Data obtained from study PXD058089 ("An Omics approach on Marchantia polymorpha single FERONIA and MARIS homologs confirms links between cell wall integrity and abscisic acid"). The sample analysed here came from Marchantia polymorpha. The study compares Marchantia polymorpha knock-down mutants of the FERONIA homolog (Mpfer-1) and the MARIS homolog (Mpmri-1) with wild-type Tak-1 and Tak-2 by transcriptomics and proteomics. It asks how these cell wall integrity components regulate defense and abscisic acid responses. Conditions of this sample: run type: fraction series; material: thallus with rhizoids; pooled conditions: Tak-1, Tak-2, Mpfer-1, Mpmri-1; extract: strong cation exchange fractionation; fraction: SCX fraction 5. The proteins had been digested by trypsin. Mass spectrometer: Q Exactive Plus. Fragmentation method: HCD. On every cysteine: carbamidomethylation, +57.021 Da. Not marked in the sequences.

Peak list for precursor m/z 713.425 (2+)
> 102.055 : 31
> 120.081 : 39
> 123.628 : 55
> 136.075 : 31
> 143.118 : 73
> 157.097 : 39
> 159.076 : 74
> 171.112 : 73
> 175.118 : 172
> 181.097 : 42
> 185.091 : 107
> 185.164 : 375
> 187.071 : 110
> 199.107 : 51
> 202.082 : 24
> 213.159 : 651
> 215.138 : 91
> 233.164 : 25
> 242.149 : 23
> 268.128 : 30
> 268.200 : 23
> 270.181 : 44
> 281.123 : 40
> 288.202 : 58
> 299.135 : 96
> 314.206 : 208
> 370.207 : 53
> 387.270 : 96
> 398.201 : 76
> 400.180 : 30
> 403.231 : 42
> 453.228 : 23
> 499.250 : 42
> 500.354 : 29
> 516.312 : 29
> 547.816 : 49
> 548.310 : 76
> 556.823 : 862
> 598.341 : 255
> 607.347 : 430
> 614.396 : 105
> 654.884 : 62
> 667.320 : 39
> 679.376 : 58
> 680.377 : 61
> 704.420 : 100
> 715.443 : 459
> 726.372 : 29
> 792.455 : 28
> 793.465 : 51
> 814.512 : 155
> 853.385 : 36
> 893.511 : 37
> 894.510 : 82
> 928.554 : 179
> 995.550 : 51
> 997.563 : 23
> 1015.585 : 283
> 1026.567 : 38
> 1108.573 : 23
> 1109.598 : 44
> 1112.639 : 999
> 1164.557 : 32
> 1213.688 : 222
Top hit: VLTPSNVTNIVIR
P(correct): 99%
Also possible: -
Theoretical neutral mass: 1424.8351 Da; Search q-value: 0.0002; Observed mass: 1424.835 Da; Residues the ladder does not order: V1-L2
Matched peaks:
> 102.055 : 31 "unknown"
> 120.081 : 39 "unknown"
> 123.628 : 55 "unknown"
> 136.075 : 31 "unknown"
> 143.118 : 73 "unknown"
> 157.097 : 39 "internal-PS-CO"
> 159.076 : 74 "unknown"
> 171.112 : 73 "internal-TP-CO"
> 175.118 : 172 "y1"
> 181.097 : 42 "internal-TP-H2O"
> 185.091 : 107 "internal-PS"
> 185.164 : 375 "a2"
> 187.071 : 110 "unknown"
> 199.107 : 51 "internal-TP"
> 202.082 : 24 "internal-SN"
> 213.159 : 651 "b2"
> 215.138 : 91 "internal-LT"
> 233.164 : 25 "unknown"
> 242.149 : 23 "unknown"
> 268.128 : 30 "unknown"
> 268.200 : 23 "unknown"
> 270.181 : 44 "unknown"
> 281.123 : 40 "internal-PSN-H2O"
> 288.202 : 58 "y2"
> 299.135 : 96 "internal-PSN"
> 314.206 : 208 "b3"
> 370.207 : 53 "unknown"
> 387.270 : 96 "y3"
> 398.201 : 76 "internal-PSNV"
> 400.180 : 30 "internal-TPSN"
> 403.231 : 42 "unknown"
> 453.228 : 23 "unknown"
> 499.250 : 42 "internal-PSNVT"
> 500.354 : 29 "y4"
> 516.312 : 29 "unknown"
> 547.816 : 49 "y10-H2O²⁺"
> 548.310 : 76 "y10-NH3²⁺"
> 556.823 : 862 "y10²⁺"
> 598.341 : 255 "y11-H2O²⁺"
> 607.347 : 430 "y11²⁺"
> 614.396 : 105 "y5"
> 654.884 : 62 "y12-H2O²⁺"
> 667.320 : 39 "unknown"
> 679.376 : 58 "unknown"
> 680.377 : 61 "unknown"
> 704.420 : 100 "prec-H2O²⁺"
> 715.443 : 459 "y6"
> 726.372 : 29 "unknown"
> 792.455 : 28 "unknown"
> 793.465 : 51 "unknown"
> 814.512 : 155 "y7"
> 853.385 : 36 "unknown"
> 893.511 : 37 "unknown"
> 894.510 : 82 "unknown"
> 928.554 : 179 "y8"
> 995.550 : 51 "unknown"
> 997.563 : 23 "unknown"
> 1015.585 : 283 "y9"
> 1026.567 : 38 "unknown"
> 1108.573 : 23 "unknown"
> 1109.598 : 44 "unknown"
> 1112.639 : 999 "y10"
> 1164.557 : 32 "unknown"
> 1213.688 : 222 "y11"